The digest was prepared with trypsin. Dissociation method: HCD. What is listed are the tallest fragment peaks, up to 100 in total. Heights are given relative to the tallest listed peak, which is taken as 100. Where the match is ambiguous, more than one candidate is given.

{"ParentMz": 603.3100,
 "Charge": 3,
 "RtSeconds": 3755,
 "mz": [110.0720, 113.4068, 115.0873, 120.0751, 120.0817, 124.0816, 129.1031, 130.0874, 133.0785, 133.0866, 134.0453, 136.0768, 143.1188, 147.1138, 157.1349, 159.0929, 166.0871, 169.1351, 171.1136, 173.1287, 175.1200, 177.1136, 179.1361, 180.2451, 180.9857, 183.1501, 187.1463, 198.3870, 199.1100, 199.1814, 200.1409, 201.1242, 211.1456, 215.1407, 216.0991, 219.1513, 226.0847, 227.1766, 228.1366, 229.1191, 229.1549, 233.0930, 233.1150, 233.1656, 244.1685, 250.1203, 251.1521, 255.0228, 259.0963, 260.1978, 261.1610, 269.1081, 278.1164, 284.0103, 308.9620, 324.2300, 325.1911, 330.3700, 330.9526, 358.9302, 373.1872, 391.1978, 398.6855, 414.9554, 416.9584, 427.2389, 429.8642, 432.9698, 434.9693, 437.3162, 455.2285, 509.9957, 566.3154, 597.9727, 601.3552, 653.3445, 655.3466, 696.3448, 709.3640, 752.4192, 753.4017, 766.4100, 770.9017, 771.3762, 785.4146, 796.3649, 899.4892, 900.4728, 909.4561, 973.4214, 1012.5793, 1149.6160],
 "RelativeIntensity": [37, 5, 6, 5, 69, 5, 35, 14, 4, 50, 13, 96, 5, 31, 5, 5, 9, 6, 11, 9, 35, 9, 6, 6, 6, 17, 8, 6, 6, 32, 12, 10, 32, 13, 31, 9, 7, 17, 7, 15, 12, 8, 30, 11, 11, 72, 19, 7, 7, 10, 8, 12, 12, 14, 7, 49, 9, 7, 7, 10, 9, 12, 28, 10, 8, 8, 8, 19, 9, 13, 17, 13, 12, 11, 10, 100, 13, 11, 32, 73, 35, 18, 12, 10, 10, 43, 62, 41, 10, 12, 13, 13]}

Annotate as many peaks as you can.
y1 175.12
y4 566.32
y5 653.34
y6 752.42
y7 899.49
y8 1012.58
y9 1149.62
y11^2 709.36
b2 278.12
b3 391.20
b6 796.36
b6^2 398.69
b7 909.46
b7^2 455.23
b3-H2O 373.19
a2 250.12
int LF-CO 233.17
int IH 251.15
int LF 261.16
int HM 269.11
imm. H 110.07
imm. F 120.08
imm. Y 136.08

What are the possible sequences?
NYIHMHLFVSFMLR, probability 90%

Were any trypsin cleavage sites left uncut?
No site was missed.

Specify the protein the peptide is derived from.
Parathyroid hormone 2 receptor (PTH2R, P49190), residues 177 to 190.

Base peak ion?
m/z 653.3445 represents y5, namely the last 5 residues (SFMLR), charge 1+.